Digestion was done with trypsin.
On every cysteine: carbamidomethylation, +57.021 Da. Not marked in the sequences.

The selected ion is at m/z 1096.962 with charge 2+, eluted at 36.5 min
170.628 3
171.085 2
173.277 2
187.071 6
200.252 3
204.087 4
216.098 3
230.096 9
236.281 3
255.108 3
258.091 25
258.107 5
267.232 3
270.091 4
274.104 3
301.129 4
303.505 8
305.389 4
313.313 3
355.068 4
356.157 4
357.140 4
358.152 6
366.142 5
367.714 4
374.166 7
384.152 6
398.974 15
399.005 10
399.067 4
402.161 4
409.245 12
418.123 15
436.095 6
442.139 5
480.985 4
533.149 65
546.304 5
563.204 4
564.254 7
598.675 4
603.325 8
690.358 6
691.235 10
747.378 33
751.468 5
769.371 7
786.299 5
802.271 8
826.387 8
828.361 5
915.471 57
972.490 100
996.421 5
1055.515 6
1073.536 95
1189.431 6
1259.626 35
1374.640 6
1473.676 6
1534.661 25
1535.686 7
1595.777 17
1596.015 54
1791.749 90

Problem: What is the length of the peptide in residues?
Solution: Its length is 21 residues.

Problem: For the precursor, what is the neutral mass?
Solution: 2191.909 Da, i.e. (m/z − 1.00728) × 2.

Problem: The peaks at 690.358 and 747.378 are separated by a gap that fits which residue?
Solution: They sit 57.020 apart, and that matches glycine (G) (residue mass 57.021).

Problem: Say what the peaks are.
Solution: 187.071 [int(GE)] | 216.098 [b3] | 230.096 [int(PC-CO)] | 255.108 [b4-H2O] | 258.091 [int(PC)] | 274.104 [int(SGE)] | 301.129 [int(HY)] | 358.152 [int(GHY)] | 374.166 [a5] | 384.152 [b5-H2O] | 402.161 [b5] | 409.245 [y3] | 418.123 [int(PCC)] | 436.095 [int(CCD)] | 533.149 [int(PCCD)] | 546.304 [y4] | 603.325 [y5] | 690.358 [y6] | 747.378 [y7] | 915.471 [y9] | 972.490 [y10] | 1073.536 [y11] | 1259.626 [y12] | 1374.640 [y13] | 1534.661 [y14] | 1791.749 [y16]

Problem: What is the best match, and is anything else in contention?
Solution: AGSGEPCCDWTGPAGSGHYVK
P(correct): 0.99

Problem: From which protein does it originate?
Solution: 6-phosphogluconate dehydrogenase, decarboxylating (A0A5K4F8U0), residues 178 to 198.

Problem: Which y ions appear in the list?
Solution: y3, y4, y5, y6, y7, y9, y10, y11, y12, y13, y14 and y16.